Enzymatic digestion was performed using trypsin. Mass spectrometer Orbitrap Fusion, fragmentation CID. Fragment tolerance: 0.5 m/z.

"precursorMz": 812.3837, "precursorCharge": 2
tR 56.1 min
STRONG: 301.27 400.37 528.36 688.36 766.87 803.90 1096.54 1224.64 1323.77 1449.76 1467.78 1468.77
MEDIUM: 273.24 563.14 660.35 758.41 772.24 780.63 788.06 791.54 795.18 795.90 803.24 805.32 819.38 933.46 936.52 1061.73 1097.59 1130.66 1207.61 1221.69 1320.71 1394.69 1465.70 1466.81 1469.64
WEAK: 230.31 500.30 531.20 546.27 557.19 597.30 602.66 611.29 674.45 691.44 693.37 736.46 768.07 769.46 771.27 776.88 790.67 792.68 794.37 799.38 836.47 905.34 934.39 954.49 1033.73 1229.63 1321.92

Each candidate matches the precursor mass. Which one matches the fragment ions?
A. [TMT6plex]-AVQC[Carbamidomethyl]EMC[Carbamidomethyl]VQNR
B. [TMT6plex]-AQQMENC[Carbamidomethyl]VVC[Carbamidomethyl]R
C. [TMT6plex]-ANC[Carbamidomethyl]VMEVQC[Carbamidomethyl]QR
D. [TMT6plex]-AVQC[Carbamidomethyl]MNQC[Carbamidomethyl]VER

D fits best. The b and y ions that match come to 10 for A, 7 for B, 9 for C and 17 for D.

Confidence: very strong, 99%
Peak assignments: 273.24 a1, 301.27 b1, 400.37 b2, 500.30 a3, 528.36 b3, 546.27 y4-NH3, 563.14 y4, 660.35 a4, 674.45 y5-NH3, 688.36 b4, 691.44 y5, 791.54 a5, 805.32 y6, 819.38 b5, 933.46 b6, 934.39 b6 M+1, 936.52 y7, 1033.73 a7, 1061.73 b7, 1096.54 y8, 1097.59 y8 M+1, 1207.61 y9-NH3, 1221.69 b8, 1224.64 y9, 1320.71 b9, 1323.77 y10, 1449.76 b10